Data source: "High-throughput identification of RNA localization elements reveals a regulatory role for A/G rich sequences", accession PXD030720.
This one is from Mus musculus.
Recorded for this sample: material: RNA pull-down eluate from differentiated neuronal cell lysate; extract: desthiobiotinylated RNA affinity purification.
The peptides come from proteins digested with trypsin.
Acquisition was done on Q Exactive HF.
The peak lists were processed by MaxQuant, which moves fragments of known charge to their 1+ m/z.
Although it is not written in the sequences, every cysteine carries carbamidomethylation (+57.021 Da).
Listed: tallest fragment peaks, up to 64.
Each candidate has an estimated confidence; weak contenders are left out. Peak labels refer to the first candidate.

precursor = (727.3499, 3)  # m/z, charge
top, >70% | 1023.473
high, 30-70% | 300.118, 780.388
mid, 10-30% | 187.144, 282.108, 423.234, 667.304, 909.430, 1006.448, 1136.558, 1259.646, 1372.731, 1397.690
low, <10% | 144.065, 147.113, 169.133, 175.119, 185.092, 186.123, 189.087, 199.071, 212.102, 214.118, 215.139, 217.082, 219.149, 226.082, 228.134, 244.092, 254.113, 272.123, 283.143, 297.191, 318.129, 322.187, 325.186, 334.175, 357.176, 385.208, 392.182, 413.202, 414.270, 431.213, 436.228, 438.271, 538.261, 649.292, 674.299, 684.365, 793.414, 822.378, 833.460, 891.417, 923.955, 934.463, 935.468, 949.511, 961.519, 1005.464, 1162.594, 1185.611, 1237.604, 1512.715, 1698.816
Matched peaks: no ion series assigned
Plausible peptides: no reliable match
Measured neutral mass: 2179.028 Da